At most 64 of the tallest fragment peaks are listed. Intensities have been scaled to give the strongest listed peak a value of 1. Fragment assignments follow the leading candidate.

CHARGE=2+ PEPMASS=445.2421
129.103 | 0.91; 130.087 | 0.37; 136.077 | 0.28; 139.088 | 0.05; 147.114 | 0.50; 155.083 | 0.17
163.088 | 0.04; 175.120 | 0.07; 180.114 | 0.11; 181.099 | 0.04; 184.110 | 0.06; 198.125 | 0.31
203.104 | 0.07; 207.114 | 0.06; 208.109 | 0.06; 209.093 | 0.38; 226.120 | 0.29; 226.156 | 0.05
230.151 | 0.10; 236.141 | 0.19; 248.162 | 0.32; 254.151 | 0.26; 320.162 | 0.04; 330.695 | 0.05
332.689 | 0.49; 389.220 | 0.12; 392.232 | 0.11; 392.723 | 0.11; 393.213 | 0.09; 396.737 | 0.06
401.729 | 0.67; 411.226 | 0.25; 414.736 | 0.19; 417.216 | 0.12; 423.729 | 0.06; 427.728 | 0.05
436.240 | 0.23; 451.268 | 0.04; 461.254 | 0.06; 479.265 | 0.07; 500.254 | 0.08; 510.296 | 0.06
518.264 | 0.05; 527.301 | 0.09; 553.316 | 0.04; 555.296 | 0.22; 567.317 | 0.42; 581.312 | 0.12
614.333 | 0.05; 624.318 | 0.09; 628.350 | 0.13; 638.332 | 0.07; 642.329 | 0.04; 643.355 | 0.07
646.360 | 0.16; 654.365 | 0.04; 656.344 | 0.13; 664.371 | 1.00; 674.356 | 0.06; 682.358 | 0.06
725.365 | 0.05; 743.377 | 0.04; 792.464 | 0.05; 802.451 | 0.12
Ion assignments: 147.114 y1+, 248.162 y2+, 411.226 y3+, 510.296 y4+, 567.317 y5+, 664.371 y6+, 332.689 y6++, 792.464 y7+, 396.737 y7++, 226.120 b2+, 479.265 b5+, 642.329 b6+, 743.377 b7+, 129.103 y1-H2O+, 130.087 y1-NH3+, 230.151 y2-H2O+, 393.213 y3-H2O+, 646.360 y6-H2O+, 208.109 b2-H2O+, 209.093 b2-NH3+, 461.254 b5-H2O+, 624.318 b6-H2O+, 725.365 b7-H2O+, 198.125 a2+, 451.268 a5+, 614.333 a6+, 436.240 parent-H2O++, 155.083 int(PG), 226.156 int(KP), 254.151 int(PGV), 320.162 int(GVY), 417.216 int(PGVY), 518.264 int(PGVYT), 136.077 imm(Y)
What it could be: {"N(-17.03)KPGVYTK": "highly likely, 90%"}
Modified residues: ammonia loss on N1
Elemental formula: C41H64N10O12
Monoisotopic mass: 888.4705 Da
Share of listed intensity explained: 69%
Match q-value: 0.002
Precursor neutral mass: 888.470 Da
Stretches of unproven order: none

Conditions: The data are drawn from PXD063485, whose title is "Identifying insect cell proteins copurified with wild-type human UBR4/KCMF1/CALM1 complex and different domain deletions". Material from Trichoplusia ni was analysed. Experimental condition: strain: High Five cells; material: purified recombinant human UBR4/KCMF1/CALM1 complex with copurified insect proteins; extract: HisTrap affinity and size-exclusion purification. Cleavage enzyme: trypsin. The spectra come from Orbitrap Exploris 480, and fragmentation was by HCD.